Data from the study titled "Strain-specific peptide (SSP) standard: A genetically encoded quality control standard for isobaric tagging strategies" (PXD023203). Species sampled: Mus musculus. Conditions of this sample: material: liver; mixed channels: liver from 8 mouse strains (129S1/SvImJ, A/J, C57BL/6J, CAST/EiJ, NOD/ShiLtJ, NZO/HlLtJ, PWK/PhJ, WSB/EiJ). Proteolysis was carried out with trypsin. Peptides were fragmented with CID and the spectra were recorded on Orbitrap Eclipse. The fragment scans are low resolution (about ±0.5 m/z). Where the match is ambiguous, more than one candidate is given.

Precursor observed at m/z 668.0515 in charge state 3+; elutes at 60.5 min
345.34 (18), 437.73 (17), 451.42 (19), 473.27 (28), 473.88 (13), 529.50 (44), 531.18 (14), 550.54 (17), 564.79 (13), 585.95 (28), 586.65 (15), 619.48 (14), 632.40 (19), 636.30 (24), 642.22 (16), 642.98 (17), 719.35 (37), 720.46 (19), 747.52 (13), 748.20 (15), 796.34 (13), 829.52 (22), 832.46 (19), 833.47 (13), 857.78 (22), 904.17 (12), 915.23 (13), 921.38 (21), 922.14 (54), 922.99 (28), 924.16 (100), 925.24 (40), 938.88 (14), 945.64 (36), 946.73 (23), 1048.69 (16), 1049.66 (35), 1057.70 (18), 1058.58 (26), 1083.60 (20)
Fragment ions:
ion	m/z
y3 +GLR	345.34
y6 +GTE	632.40
y7 +S	719.35
y8 +I	832.46
y11 +PGA	1057.70
y11++	529.50
y12++ +A	564.79
b5++	437.73
b6 +A	945.64
b6++	473.27
b8++ +PG	550.54
b9++ +A	585.95
b14++	829.52
y7 isotope	720.46
b6 isotope	946.73
Peptide: (tmtpro)-RVNSLAPGAISGTEGLR 99%
Chemical formula: C79[13C]7H149N25[15N]2O27 | Calculated mass: 2001.1292 Da | Mass error: +1.7 ppm | Matched intensity: 38% | Bonds covered: 7 of 16 | Protein: Peroxisomal 2,4-dienoyl-CoA reductase [(3E)-enoyl-CoA-producing] (Decr2, Q9WV68) | Termini: one end was not made by the enzyme | Order taken from the database: R1-L5, P7-G8, G12-E14, G15-R17